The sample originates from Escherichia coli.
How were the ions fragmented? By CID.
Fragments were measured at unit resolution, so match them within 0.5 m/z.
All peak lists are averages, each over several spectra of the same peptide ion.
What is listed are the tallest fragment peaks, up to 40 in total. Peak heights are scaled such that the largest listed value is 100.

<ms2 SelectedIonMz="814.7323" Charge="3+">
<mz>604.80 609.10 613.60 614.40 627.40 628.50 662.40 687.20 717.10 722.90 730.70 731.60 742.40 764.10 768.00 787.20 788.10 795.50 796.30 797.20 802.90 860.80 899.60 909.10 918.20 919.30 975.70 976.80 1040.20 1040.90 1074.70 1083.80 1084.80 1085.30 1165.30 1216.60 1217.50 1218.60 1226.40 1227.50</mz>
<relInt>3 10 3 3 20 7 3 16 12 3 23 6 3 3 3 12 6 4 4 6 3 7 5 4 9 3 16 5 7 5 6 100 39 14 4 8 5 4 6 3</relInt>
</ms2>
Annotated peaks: y5 (627.40), y6 +D (742.40), y10 (1216.60), y10²⁺ (609.10), y11²⁺ +R (687.20), y12²⁺ +S (730.70), y13²⁺ +L (787.20), y15²⁺ +DF (918.20), y16²⁺ +D (975.70), y17²⁺ +E (1040.20), y18²⁺ +S (1083.80), y19²⁺ +Y (1165.30), b11²⁺ (662.40), y5 iso1 (628.50), y10 iso1 (1217.50)
Sequence: LYSEDDFLSRPEFTDPEILR
Assignment confidence: 99%
Formula: C110H164N26O37
Calculated monoisotopic mass: 2441.1751 Da
Share of listed intensity explained: 60%
Bonds covered: 12 of 19